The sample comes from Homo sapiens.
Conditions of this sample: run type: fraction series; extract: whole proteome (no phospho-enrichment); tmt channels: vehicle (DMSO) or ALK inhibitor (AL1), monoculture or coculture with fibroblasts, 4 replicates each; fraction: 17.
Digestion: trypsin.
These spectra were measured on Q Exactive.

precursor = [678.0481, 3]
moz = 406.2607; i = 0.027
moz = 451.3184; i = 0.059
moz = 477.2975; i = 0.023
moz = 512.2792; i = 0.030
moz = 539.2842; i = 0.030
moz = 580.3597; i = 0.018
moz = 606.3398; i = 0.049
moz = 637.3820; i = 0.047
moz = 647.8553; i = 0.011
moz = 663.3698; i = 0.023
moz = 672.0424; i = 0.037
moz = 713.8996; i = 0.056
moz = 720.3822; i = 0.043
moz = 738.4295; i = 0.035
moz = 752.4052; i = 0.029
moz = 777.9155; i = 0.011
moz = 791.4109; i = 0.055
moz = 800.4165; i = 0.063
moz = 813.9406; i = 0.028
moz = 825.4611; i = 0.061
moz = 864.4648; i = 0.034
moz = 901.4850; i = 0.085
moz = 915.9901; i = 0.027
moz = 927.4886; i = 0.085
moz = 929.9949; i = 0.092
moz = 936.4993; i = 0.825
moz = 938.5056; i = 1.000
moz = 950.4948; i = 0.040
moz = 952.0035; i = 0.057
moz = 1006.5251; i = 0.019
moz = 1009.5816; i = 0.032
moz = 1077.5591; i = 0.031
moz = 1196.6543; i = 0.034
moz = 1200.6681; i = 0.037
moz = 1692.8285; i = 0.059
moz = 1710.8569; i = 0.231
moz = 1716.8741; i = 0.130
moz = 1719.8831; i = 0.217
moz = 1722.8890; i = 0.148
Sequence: [+304.2071]-TAENFRALSTGEK[+304.2071] - high, 99%
Molecular formula: C76[13C]14H148N20[15N]4O28
Calculated monoisotopic mass: 2031.1246 Da
Mass error: -1.0 ppm
Explained intensity: 18%
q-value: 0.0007
Precursor neutral mass: 2031.122 Da
Order taken from the database: F5-R6, A7-L8
Peak labels: b1+ 406.2607, y1+ 451.3184, b2+ 477.2975, b6++ 512.2792, b7-NH3++ 539.2842, y2+ 580.3597, b3+ 606.3398, y3+ 637.3820, b9++ 647.8553, p-H2O+++ 672.0424, y10++ 713.8996, b4+ 720.3822, y4+ 738.4295, b12++ 791.4109, y12++ 813.9406, y5+ 825.4611, b6-NH3+ 1006.5251, y7+ 1009.5816, b7-NH3+ 1077.5591